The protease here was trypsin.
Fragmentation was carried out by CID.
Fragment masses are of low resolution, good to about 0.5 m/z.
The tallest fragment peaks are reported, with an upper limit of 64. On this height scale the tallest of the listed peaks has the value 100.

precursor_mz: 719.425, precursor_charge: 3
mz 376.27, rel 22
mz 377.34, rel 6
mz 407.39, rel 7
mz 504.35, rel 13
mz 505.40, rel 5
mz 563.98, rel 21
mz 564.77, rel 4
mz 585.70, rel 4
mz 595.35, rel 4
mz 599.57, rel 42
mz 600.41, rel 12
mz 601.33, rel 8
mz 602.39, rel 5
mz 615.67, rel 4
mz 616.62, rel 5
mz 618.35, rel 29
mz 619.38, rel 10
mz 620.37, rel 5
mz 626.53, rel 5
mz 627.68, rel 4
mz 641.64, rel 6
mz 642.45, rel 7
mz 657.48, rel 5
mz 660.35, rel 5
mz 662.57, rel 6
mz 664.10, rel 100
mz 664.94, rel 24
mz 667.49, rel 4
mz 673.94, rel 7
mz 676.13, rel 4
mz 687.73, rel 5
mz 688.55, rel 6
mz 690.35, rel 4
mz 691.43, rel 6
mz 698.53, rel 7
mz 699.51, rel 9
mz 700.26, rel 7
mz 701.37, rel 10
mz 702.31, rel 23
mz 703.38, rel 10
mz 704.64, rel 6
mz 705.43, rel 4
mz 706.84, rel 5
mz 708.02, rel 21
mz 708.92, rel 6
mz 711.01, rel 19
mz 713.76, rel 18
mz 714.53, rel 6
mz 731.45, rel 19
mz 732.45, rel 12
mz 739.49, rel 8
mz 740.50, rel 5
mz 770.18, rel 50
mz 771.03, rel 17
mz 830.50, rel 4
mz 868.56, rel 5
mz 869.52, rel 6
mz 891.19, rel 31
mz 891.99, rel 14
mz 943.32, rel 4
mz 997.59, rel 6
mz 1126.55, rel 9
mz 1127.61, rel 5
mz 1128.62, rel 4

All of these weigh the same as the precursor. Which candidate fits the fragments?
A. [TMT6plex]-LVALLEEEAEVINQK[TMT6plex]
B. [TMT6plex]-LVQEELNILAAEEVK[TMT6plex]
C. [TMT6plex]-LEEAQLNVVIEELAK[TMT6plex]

[TMT6plex]-LVALLEEEAEVINQK[TMT6plex], labeled A. Matched b and y ions stand at 11 for A, 3 for B and 3 for C.

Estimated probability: 0.99
Matched peaks: 376.27: y_1, 377.34: y_1 M+1, 504.35: y_2, 505.40: y_2 M+1, 563.98: b_8^2, 599.57: b_9^2, 618.35: y_3, 619.38: y_3 M+1, 626.53: b_4, 664.10: b_10^2, 731.45: y_4, 739.49: b_5, 740.50: b_5 M+1, 770.18: b_12^2, 830.50: y_5, 868.56: b_6, 891.19: b_14^2, 997.59: b_7, 1126.55: b_8, 1127.61: b_8 M+1